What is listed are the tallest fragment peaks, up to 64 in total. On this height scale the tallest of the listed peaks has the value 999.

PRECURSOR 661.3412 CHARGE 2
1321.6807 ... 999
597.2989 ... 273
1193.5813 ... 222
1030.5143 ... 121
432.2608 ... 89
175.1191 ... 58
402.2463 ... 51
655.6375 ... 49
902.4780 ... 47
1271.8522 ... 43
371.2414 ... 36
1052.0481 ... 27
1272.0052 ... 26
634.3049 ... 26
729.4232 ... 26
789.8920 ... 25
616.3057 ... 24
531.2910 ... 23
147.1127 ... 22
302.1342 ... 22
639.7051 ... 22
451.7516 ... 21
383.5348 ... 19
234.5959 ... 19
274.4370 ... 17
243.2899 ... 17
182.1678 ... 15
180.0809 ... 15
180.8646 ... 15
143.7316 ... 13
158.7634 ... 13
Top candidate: KYEQIEEGAVR
Match confidence: 0.99
Alternative assignments: none in contention
Mods: none | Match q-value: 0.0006 | Observed mass: 1320.668 Da | Order taken from the database: E3-E6, G8-V10
Annotation:
1321.6807 ... 999 "parent"
597.2989 ... 273 "y10 2+"
1193.5813 ... 222 "y10"
1030.5143 ... 121 "y9"
432.2608 ... 89 "unknown"
175.1191 ... 58 "y1"
402.2463 ... 51 "y4"
655.6375 ... 49 "unknown"
902.4780 ... 47 "unknown"
1271.8522 ... 43 "unknown"
371.2414 ... 36 "unknown"
1052.0481 ... 27 "unknown"
1272.0052 ... 26 "unknown"
634.3049 ... 26 "unknown"
729.4232 ... 26 "unknown"
789.8920 ... 25 "unknown"
616.3057 ... 24 "unknown"
531.2910 ... 23 "y5"
147.1127 ... 22 "unknown"
302.1342 ... 22 "unknown"
639.7051 ... 22 "unknown"
451.7516 ... 21 "unknown"
383.5348 ... 19 "unknown"
234.5959 ... 19 "unknown"
274.4370 ... 17 "unknown"
243.2899 ... 17 "unknown"
182.1678 ... 15 "unknown"
180.0809 ... 15 "unknown"
180.8646 ... 15 "unknown"
143.7316 ... 13 "unknown"
158.7634 ... 13 "unknown"

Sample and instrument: The sample material stems from Mus musculus. Conditions of this sample: material: RNA pull-down eluate from differentiated neuronal cell lysate; extract: desthiobiotinylated RNA affinity purification. Digestion of the proteins employed trypsin. Instrument = Q Exactive HF. Processing: isotope clusters collapsed and converted to charge 1; other peaks left as measured.